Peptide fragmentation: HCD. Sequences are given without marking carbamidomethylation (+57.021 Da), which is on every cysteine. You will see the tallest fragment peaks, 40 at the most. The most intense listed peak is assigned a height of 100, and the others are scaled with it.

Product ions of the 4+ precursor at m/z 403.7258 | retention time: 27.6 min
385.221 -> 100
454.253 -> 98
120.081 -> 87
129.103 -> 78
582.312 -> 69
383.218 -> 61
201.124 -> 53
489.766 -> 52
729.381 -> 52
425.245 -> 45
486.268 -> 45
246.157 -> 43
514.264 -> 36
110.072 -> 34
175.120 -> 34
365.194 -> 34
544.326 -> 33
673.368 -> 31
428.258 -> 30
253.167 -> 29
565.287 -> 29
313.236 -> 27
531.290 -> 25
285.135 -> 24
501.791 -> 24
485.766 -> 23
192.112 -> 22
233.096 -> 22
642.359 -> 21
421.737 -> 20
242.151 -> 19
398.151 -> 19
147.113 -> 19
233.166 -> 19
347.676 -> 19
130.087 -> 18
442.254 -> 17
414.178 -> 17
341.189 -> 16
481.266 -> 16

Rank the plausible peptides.
- LRDEKGALFQAHAR [near certain]

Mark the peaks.
y1 = 175.120; y2 = 246.157; y3 = 383.218; y3^2+ = 192.112; y4 = 454.253; y5 = 582.312; y6 = 729.381; y6^2+ = 365.194; y7^2+ = 421.737; y9^2+ = 485.766; b3 = 385.221; b4 = 514.264; b5 = 642.359; b8^2+ = 442.254; y5-17 = 565.287; b2-17 = 253.167; b6-18^2+ = 341.189; a4 = 486.268; internal-GAL = 242.151; imm(H) = 110.072; imm(F) = 120.081

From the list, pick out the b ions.
b3, b4, b5 and b8.

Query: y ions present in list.
y1, y2, y3, y4, y5, y6, y7 and y9.

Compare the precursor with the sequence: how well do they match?
The theoretical m/z is 403.7233, which gives an error of +6.2 ppm.